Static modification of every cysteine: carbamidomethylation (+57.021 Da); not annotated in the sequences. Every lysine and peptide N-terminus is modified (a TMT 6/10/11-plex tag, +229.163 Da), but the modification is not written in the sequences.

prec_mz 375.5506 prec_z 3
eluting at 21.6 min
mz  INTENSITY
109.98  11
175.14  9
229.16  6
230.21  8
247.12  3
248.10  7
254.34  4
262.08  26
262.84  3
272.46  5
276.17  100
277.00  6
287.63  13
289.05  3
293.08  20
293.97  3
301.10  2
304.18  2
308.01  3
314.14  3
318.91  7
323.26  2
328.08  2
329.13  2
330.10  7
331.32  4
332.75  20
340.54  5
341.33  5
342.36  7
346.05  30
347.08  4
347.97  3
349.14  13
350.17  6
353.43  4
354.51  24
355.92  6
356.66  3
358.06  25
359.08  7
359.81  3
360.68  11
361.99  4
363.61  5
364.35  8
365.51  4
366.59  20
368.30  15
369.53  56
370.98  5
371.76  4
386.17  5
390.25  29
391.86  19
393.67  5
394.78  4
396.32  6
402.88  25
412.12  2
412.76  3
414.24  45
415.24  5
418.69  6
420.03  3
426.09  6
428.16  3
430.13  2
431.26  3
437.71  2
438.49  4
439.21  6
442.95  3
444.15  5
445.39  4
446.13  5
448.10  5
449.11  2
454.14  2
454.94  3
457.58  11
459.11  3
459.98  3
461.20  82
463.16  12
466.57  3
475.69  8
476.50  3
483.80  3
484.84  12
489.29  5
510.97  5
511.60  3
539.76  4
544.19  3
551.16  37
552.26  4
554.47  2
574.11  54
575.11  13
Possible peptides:
1. ALHLDGNR (0.99)
Formula: C45[13C]4H82N15[15N]O14 | Cleavages seen: 7 of 7 | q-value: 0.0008 | Species: Mus musculus
Peak labels: b3++ = 276.17; y4 = 461.20; precursor-H2O+++ = 369.53; y5 = 574.11; b2 = 414.24; b3 = 551.16; y3 = 346.05; b5++ = 390.25; b4++ = 332.75; y5++ = 287.63; y5 M+1 = 575.11; imm. H = 109.98; y1 = 175.14; b7++ = 475.69; b2 M+1 = 415.24; b3 M+1 = 552.26; y2 = 289.05; b1 = 301.10

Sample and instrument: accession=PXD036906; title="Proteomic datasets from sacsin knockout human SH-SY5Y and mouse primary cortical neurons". Source species: Mus musculus. Proteolytic enzyme: trypsin. Fragmentation used: CID. Fragment m/z values are accurate only to about 0.5.